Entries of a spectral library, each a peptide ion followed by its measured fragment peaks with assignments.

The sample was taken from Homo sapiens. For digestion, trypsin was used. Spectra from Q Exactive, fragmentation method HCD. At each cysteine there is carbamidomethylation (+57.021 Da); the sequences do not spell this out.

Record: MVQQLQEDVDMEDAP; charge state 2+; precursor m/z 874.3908
{129.104, 100.0}; {130.087, 17.3}; {136.077, 40.0}; {147.115, 40.3}; {175.120, 34.2}
{183.151, 16.3}; {187.109, 53.1} "y(2)"; {203.122, 18.5} "a(2)"; {211.829, 17.7}; {219.083, 23.4}
{245.080, 27.8}; {247.076, 30.4}; {249.162, 24.8}; {257.125, 30.3}; {260.201, 30.4}
{261.094, 18.2}; {353.184, 17.3}; {359.177, 25.1} "b(3)"; {370.210, 18.8}; {376.117, 46.9}
{395.206, 23.7}; {486.762, 25.3}; {487.239, 50.4} "b(4)"; {491.145, 28.7}; {510.240, 21.4}
{561.294, 18.7}; {587.240, 16.0}; {600.331, 67.0}; {601.322, 17.1}; {700.318, 15.5}
{728.387, 51.5} "b(6)"; {728.875, 19.3}; {729.378, 43.6}; {735.869, 18.3}; {737.363, 16.3}
{742.359, 16.2}; {744.417, 24.4}; {817.412, 29.7}; {841.403, 18.5}; {846.417, 19.4}
{847.402, 24.8}; {848.422, 18.9}; {856.428, 18.0}; {857.426, 43.4} "b(7)"; {865.413, 17.5}
{868.406, 29.0}; {869.419, 33.5}; {870.437, 22.9}; {878.434, 26.1}; {947.509, 62.8}
{948.489, 38.2}; {969.519, 23.9}; {972.503, 82.2}; {973.525, 31.5}; {974.484, 16.1}
{1008.488, 17.2}; {1071.521, 30.5} "b(9)"; {1087.520, 16.7}; {1110.543, 16.1}; {1155.565, 25.1}
{1156.571, 25.4}; {1177.542, 20.9}; {1186.548, 54.0} "b(10)"; {1227.551, 18.5}
Reliability: 99%